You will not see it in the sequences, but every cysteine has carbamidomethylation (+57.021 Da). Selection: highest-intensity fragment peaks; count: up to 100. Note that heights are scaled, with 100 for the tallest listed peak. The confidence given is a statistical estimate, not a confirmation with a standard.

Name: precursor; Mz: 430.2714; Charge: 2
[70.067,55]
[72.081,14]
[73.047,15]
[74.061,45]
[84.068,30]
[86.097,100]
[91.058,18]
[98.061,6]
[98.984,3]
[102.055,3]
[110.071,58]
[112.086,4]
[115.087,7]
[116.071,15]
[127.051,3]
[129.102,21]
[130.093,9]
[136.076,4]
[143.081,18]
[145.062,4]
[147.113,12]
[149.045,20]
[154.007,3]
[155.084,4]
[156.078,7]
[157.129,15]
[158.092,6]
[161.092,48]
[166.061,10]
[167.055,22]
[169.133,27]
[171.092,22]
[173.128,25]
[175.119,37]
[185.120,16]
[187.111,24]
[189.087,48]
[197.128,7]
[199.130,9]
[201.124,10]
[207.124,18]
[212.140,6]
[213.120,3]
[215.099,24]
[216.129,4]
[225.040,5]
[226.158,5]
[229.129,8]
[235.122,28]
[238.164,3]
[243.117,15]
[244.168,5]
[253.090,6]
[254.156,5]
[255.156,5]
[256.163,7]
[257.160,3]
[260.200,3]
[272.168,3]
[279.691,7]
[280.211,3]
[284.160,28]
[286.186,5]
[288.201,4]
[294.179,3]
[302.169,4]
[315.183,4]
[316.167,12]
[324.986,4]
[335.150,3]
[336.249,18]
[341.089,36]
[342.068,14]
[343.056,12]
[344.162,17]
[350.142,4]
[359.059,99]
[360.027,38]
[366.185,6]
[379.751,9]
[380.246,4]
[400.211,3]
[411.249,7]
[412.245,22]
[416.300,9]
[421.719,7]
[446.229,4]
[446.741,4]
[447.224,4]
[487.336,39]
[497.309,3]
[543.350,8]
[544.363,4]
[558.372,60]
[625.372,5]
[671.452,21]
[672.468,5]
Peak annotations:
ion	m/z
y(1) +K	147.11
y(3) +LR	416.30
y(4) +A	487.34
y(4)++	244.17
y(5) +A	558.37
y(5)++	279.69
y(6) +L	671.45
y(7)++ +S	379.75
b(2) +TS	189.09
b(3) +L	302.17
y(1)-H2O	129.10
y(2)-NH3	286.19
b(3)-H2O	284.16
a(1)	74.06
a(2)	161.09
int(LAA)	256.16
immonium L/I	86.10
immonium R-NH3	112.09
Matches:
1) TSLAALRK (99%)
Formula: C37H70N12O11 | Monoisotopic mass: 858.5287 Da | Explained intensity: 32% | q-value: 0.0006 | From protein: Rhodanese domain-containing protein (SP_0678, A0A0H2UP83) | Location: 72-79 | Protein's organism: Streptococcus pneumoniae | Observed mass: 858.528 Da | Residues the ladder does not order: L6-R7

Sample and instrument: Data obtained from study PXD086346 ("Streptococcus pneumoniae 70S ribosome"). Sample organism: Streptococcus pneumoniae TIGR4. Sample conditions: strain: TIGR4; material: purified 70S ribosome; genotype: wild type; extract: in-gel trypsin digest, three gel slices. The digest was prepared with trypsin. For these measurements the instrument was Q Exactive HF.